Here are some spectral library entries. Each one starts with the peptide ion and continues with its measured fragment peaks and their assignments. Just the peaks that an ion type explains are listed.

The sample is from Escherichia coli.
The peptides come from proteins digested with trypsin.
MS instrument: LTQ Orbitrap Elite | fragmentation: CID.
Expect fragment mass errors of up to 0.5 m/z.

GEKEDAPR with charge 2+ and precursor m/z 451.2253
157.0 -- 27 [y1-H2O]
158.9 -- 8 [a2]
175.0 -- 24 [y1]
186.9 -- 11 [b2]
272.1 -- 20 [y2]
297.0 -- 6 [b3-H2O]
315.0 -- 6 [b3]
343.1 -- 100 [y3]
358.2 -- 13 [y6 2+]
426.2 -- 7 [b4-H2O]
444.1 -- 20 [b4]
445.2 -- 4 [b4 M+1]
458.1 -- 27 [y4]
459.3 -- 8 [y4 M+1]
559.1 -- 29 [b5]
560.1 -- 7 [b5 M+1]
569.2 -- 4 [y5-H2O]
587.2 -- 82 [y5]
588.1 -- 16 [y5 M+1]
630.3 -- 4 [b6]
715.3 -- 11 [y6]
716.3 -- 4 [y6 M+1]
Certainty: 0.99